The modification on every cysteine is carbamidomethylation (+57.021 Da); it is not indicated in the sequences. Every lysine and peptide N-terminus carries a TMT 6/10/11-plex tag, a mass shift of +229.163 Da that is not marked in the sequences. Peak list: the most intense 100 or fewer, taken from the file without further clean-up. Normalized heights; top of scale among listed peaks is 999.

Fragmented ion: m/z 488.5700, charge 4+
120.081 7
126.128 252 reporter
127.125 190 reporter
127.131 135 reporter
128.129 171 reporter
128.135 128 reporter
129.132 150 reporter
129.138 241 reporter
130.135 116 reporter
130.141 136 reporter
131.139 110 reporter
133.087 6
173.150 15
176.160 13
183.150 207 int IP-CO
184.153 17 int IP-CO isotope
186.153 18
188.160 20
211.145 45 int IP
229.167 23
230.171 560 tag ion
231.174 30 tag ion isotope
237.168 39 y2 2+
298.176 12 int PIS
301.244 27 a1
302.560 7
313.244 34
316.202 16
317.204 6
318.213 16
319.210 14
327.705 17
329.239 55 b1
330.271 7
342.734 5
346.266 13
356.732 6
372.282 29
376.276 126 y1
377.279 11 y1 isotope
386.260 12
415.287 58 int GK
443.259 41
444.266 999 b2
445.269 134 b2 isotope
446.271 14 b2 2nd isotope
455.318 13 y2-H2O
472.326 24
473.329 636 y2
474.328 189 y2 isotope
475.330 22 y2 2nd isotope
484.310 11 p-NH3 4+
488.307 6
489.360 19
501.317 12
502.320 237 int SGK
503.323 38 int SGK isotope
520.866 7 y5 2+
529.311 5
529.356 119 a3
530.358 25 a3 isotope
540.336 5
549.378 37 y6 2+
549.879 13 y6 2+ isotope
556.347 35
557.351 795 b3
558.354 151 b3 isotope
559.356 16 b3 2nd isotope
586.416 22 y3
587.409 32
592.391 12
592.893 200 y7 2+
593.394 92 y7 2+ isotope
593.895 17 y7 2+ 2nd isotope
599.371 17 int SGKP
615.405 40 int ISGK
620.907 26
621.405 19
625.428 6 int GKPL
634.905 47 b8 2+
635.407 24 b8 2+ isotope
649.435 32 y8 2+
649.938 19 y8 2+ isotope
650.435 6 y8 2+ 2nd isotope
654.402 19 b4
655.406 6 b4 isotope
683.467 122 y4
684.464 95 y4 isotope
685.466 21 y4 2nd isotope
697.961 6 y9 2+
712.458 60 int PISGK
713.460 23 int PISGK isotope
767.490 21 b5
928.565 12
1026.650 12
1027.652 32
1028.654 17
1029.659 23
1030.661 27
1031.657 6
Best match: VDIPISGKPLPK
Match confidence: confident, 99%
Calculated mass: 1950.2486 Da; Mass error: +1.2 ppm; Matched intensity: 92%; Backbone bonds with an ion: 11 of 11; Protein match: Titin (Ttn, A2ASS6); Measured neutral mass: 1950.251 Da; Order taken from the database: none

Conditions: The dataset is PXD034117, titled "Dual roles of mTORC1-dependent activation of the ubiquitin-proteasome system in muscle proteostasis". Taxon: Mus musculus. Experimental condition: material: skeletal muscle. The digesting enzyme was trypsin. The peptides were measured on Q Exactive HF.